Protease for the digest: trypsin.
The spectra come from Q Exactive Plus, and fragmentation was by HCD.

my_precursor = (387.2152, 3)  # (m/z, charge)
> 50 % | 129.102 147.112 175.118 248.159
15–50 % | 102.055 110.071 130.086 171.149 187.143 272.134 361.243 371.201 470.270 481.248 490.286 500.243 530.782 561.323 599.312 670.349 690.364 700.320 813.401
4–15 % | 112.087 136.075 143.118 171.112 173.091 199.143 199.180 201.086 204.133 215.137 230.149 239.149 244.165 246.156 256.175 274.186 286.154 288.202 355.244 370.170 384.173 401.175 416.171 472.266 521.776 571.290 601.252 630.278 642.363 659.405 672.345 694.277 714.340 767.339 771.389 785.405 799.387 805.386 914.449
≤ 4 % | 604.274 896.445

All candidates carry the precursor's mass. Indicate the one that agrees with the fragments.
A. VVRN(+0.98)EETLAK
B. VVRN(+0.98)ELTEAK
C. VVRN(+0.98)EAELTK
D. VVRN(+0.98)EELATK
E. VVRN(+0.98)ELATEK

Choose C, VVRN(+0.98)EAELTK.

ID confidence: 99%
Fragment annotation: immonium E 102.06; immonium R-NH3 112.09; y1-H2O 129.10; y1-NH3 130.09; y1 147.11; a2 171.15; int. EA-CO 173.09; int. LT-CO 187.14; b2 199.14; int. EA 201.09; int. LT 215.14; y2-H2O 230.15; y2 248.16; int. VR 256.18; int. RN(+0.98) 272.13; b3 355.24; y3 361.24; int. VRN(+0.98) 371.20; int. RN(+0.98)E 401.18; b4 470.27; y8++ 481.25; y4 490.29; int. VRN(+0.98)E 500.24; y9-H2O++ 521.78; y9++ 530.78; y5 561.32; b5 599.31; b6 670.35; y6 690.36; b7 799.39; y7 805.39